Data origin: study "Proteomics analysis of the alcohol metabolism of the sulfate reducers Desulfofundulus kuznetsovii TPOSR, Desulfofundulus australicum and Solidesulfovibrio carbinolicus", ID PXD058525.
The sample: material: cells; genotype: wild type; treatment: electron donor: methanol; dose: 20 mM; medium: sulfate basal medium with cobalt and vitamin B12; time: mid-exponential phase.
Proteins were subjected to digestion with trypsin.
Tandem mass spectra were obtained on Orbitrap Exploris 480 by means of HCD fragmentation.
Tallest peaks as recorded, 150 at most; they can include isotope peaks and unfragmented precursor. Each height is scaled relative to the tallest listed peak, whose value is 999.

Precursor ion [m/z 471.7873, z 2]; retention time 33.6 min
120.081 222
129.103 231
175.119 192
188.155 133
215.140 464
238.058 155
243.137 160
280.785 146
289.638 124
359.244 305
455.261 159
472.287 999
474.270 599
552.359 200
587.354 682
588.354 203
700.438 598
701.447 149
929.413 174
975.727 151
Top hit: ELLLDLAR
Reliability: 0.99
Other candidates: -
Formula: C42H75N11O13; Precursor mass error: +5.8 ppm; Matched intensity: 55%; Backbone bonds with an ion: 5 of 7; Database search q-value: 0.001; Source protein: Transcriptional regulator (C3Y92_05425, A0A4P6HHV6); Observed mass: 941.560 Da; Residues whose order the peaks leave open: E1-L2, L6-A7
Fragment ions:
175.119: y(1)
359.244: y(3)
474.270: y(4)
587.354: y(5)
700.438: y(6)
243.137: b(2)
215.140: a(2)
588.354: y(5)+i
701.447: y(6)+i